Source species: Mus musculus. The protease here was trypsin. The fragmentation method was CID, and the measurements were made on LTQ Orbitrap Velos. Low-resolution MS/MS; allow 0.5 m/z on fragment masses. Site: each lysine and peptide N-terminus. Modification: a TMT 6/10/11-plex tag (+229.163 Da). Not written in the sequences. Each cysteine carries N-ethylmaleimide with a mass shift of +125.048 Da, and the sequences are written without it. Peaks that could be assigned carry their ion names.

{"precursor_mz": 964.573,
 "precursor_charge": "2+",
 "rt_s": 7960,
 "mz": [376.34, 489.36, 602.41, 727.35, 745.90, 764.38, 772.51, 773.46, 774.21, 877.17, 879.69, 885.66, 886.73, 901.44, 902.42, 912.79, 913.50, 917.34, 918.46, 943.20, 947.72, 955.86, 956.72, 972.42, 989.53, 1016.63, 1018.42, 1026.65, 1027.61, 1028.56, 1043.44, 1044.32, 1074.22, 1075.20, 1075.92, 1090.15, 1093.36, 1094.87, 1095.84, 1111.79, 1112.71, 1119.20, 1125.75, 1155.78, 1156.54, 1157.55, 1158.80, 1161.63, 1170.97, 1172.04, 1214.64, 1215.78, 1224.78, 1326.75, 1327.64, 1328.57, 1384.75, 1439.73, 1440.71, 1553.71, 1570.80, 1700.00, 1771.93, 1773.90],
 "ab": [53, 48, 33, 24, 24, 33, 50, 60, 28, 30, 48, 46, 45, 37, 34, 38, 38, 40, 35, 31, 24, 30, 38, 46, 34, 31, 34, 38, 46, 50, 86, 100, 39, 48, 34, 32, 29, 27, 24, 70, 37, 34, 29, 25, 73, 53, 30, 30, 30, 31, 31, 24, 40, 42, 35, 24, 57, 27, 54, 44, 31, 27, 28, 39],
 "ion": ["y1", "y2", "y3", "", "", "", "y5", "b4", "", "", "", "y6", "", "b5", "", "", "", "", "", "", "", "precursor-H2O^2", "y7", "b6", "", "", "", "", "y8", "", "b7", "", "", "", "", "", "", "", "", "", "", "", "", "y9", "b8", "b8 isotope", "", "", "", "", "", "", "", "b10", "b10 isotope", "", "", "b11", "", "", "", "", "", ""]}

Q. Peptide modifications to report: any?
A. Nope.

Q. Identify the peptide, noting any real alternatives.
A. ESVCQAALGLILK
Confidence: 99%

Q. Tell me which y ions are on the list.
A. y1, y2, y3, y5, y6, y7, y8 and y9.

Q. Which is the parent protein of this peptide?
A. Methylcrotonoyl-CoA carboxylase subunit alpha, mitochondrial (Mccc1, Q99MR8), residues 502 to 514.